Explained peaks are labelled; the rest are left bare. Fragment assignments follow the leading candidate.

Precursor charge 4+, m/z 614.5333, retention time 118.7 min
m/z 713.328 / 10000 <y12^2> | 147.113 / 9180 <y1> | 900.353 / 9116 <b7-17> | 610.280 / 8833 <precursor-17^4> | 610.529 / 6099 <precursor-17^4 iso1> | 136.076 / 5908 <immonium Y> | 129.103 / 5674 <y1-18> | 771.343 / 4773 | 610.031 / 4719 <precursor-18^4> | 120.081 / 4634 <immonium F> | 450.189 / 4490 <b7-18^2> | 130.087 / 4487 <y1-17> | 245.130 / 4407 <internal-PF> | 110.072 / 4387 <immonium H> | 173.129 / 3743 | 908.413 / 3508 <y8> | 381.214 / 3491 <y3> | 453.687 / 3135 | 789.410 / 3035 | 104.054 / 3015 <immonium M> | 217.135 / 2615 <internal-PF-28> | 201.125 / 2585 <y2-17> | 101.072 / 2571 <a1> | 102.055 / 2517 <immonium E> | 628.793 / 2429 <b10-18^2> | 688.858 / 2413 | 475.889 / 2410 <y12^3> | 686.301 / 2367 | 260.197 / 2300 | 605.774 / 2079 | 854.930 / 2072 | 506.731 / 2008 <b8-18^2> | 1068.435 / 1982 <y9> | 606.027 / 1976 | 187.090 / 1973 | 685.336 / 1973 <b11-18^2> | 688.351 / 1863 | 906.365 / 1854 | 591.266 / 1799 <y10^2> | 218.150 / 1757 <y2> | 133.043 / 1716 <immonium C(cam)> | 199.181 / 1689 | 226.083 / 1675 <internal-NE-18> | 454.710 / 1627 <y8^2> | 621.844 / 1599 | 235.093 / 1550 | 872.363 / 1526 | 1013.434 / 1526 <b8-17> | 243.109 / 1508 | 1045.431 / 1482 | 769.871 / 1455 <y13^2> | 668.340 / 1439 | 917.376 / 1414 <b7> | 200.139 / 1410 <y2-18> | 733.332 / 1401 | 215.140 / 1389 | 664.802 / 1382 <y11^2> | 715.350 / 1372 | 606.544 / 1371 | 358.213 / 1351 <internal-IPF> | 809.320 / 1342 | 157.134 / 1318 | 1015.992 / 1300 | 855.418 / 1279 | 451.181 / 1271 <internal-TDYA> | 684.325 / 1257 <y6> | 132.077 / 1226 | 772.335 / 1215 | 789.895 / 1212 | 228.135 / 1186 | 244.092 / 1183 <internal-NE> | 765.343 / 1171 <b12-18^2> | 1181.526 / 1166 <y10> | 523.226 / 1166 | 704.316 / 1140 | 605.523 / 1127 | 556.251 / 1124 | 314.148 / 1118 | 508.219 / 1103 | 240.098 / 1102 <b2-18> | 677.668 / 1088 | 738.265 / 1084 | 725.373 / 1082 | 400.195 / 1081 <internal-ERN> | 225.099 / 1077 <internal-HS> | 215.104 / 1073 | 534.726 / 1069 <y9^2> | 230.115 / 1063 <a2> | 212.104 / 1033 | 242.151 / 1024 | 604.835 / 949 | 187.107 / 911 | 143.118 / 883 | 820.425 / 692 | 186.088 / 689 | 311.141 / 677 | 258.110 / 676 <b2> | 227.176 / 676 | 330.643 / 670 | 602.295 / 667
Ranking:
1. QEMERNEIPFLC(+57.02)HSSTDYAK | confident, 99%
Molecular formula: C104H159N29O36S2; Calculated monoisotopic mass: 2454.0944 Da; Precursor error: +3.9 ppm; Matched intensity: 64%; Bond coverage: 11 of 19; Source protein: Soluble lamin-associated protein of 75 kDa (FAM169A, Q9Y6X4); Protein positions: 127-146; Observed mass: 2454.104 Da; Order not fixed by the main ion series: Q1-E2, M3-E7, H13-S14, S15-D17

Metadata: Sample source (organism): Homo sapiens. FFPE tissue microdissection, protein extraction, digestion, LC-MS/MS on Q Exactive; total protein approach quantification. The sample: material: colorectal tissue, microdissected cells (FFPE); clinical group: adenoma. Proteolysis: trypsin. Tandem mass spectra were obtained by HCD.